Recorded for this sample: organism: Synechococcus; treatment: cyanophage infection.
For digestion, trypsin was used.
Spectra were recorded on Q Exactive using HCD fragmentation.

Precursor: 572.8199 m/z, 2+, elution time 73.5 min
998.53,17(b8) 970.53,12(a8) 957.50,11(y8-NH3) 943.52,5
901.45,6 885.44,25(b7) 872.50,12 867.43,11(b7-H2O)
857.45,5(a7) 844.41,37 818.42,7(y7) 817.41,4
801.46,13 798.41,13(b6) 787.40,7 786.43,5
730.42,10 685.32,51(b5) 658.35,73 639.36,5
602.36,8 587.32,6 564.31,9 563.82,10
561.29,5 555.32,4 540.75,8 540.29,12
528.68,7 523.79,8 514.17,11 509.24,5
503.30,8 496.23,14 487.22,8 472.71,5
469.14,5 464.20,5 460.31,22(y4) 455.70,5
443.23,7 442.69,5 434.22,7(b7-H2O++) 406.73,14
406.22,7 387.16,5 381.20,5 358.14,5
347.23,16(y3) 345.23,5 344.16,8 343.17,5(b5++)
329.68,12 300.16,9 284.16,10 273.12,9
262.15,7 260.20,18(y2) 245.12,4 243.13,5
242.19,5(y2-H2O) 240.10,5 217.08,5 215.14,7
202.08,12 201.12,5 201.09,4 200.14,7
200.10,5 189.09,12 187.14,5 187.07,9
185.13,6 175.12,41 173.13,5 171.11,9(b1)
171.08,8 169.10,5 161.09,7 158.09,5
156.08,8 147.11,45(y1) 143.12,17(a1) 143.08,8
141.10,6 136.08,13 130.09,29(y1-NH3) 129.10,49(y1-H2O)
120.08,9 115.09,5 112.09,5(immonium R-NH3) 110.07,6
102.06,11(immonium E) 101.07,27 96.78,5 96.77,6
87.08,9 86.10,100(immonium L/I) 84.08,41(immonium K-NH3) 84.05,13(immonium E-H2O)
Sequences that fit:
1. [Carbamidomethyl]-LRNEDISLK | 0.75